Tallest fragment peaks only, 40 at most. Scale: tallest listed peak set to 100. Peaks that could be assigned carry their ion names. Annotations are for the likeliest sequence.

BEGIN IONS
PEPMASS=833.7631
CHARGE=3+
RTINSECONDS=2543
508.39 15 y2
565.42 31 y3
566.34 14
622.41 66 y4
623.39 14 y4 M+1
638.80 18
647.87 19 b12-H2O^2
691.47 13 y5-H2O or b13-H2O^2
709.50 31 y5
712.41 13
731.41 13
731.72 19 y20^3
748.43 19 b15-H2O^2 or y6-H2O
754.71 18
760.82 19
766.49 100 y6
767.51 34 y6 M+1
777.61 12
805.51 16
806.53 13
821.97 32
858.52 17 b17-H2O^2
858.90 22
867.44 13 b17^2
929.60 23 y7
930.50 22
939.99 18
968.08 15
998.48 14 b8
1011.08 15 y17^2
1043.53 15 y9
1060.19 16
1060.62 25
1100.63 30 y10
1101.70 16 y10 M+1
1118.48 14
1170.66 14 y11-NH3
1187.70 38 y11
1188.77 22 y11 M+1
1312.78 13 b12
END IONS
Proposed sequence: YGSGGGSK[+304.2071]GGSISGGGYGSGGGK[+304.2071] (confidence 99%)
Modified residues: a TMTpro tag on K8 and a TMTpro tag on K23
Calculated mass: 2498.2647 Da
Share of listed intensity explained: 66%
Protein match: Keratin, type II cytoskeletal 2 epidermal (KRT2, P35908)
Order not fixed by the main ion series: Y1-S3, S7-K8, G9-I12, G22-K23

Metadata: Sample source (organism): Macaca mulatta. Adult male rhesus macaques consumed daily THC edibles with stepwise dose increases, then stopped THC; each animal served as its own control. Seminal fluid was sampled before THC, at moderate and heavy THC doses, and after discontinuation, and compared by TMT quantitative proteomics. Protein digestion was performed with trypsin. Acquisition instrument: Orbitrap Fusion. Fragment tolerance: 0.5 m/z.